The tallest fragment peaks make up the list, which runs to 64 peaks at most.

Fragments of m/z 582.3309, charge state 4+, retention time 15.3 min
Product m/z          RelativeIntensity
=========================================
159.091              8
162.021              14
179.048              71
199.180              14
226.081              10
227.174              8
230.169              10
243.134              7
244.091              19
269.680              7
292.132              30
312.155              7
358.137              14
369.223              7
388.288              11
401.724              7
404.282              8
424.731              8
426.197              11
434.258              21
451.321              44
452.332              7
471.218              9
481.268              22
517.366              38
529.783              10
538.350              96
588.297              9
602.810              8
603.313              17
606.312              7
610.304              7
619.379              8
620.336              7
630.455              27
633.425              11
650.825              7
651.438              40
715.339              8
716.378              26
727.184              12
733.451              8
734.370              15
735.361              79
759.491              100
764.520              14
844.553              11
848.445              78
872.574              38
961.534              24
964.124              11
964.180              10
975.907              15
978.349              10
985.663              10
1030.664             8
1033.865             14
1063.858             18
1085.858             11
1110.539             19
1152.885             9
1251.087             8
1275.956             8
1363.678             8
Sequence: (tmtpro)-EWDLLNENIMLLSK(tmtpro)
How sure: 0.99
Molecular formula: C93[13C]14H174N20[15N]4O30S
Matched intensity: 37%
Bonds covered: 9 of 13
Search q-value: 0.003
Annotated peaks:
- y2, 538.350
- b3, 735.361
- b4, 848.445
- y1, 451.321
- y3, 651.438
- b5, 961.534
- b1, 434.258
- internal NEN, 358.137
- y4, 764.520
- y3-H2O, 633.425
- internal LNEN, 471.218
- W immonium, 159.091
- b2, 620.336
- y2 2+, 269.680

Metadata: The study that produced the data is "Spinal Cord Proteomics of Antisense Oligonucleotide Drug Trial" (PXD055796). The sample was taken from Homo sapiens. Conditions of this sample: run type: fraction series; material: spinal cord tissue; extract: high-pH reversed-phase peptide fraction; fraction: 06. Cleaved with trypsin. Run on Orbitrap Astral, fragmented with HCD.